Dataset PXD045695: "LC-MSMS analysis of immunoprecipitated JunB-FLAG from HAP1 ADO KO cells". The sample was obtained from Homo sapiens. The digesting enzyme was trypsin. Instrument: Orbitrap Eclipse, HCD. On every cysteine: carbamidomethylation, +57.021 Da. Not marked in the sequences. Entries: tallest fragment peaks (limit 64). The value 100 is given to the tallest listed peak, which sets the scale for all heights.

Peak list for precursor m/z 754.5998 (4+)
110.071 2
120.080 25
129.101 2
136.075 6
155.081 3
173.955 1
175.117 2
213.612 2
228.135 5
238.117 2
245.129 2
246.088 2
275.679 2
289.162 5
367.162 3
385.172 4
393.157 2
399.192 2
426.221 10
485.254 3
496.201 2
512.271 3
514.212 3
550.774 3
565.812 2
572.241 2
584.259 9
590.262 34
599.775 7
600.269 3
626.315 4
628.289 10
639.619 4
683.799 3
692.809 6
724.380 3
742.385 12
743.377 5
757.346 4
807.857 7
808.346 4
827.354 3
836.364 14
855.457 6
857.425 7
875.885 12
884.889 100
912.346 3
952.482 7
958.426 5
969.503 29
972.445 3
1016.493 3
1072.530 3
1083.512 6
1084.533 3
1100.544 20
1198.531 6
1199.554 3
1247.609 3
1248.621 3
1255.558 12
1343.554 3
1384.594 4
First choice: FPVPDSVLNMFPGTEEGPEDDSTKHGGR
Confidence: high, 99%
Modified residues: none
Theoretical neutral mass: 3014.3716 Da
Intensity explained: 83%
Bonds covered: 16 of 27
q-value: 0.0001
Precursor neutral mass: 3014.370 Da
Explained peaks: 110.071 [Imm-H]; 120.080 [Imm-F]; 155.081 [PG internal]; 175.117 [y1]; 213.612 [y4^2]; 228.135 [LN internal]; 245.129 [b2]; 289.162 [y3]; 385.172 [PGTE internal]; 393.157 [NMF internal]; 426.221 [y4]; 512.271 [PDSVL internal]; 514.212 [PGTEE internal]; 590.262 [y17^3]; 599.775 [y11^2]; 626.315 [PDSVLN internal]; 628.289 [y12^2]; 683.799 [y13-H2O^2]; 692.809 [y13^2]; 724.380 [b7-H2O]; 742.385 [b7]; 807.857 [y15^2]; 827.354 [y16-H2O^2]; 836.364 [y16^2]; 855.457 [b8]; 857.425 [y8]; 875.885 [y17-H2O^2]; 884.889 [y17^2]; 952.482 [b9-NH3]; 958.426 [y18^2]; 969.503 [b9]; 972.445 [y9]; 1083.512 [b10-NH3]; 1100.544 [b10]; 1198.531 [y11]; 1247.609 [b11]; 1248.621 [b11+i]; 1255.558 [y12]; 1384.594 [y13]